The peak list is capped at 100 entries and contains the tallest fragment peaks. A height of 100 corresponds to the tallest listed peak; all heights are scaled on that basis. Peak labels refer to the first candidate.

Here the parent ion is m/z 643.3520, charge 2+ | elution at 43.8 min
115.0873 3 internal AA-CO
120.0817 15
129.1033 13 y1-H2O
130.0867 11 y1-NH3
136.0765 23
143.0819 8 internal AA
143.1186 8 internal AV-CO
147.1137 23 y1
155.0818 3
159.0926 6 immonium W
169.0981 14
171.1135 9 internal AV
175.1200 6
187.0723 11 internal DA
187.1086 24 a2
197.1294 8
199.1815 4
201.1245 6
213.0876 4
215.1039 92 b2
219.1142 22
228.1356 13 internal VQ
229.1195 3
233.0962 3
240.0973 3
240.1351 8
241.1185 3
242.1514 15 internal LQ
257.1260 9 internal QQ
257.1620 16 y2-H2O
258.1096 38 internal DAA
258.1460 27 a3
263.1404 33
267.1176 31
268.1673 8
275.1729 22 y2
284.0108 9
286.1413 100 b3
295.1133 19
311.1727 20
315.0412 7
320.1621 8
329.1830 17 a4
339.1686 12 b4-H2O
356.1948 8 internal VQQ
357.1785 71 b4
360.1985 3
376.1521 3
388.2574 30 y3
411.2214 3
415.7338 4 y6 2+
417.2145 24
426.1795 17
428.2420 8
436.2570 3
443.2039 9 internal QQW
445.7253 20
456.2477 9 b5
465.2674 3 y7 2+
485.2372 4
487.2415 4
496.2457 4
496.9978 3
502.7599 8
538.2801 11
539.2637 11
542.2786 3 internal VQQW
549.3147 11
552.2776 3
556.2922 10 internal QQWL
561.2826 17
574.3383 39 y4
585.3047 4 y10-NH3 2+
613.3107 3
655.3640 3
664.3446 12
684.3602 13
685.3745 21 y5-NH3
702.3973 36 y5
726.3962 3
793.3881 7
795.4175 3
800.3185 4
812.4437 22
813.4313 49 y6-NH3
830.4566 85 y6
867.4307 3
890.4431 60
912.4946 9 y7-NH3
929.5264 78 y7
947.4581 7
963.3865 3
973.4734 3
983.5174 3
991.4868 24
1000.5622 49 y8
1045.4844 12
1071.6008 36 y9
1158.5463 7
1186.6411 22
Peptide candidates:
- VDAAVQQWLQK [99%]
Formula: C58H92N16O17
Calculated monoisotopic mass: 1284.6826 Da
Mass error: +5.3 ppm
Explained intensity: 62%
Protein: Chitotriosidase-1 (CHIT1, Q13231)
Protein positions: 243-253
Organism: Homo sapiens
Precursor neutral mass: 1284.689 Da
Residues whose order the peaks leave open: V1-D2

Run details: Sample source (organism): Homo sapiens. The fragmentation method was HCD.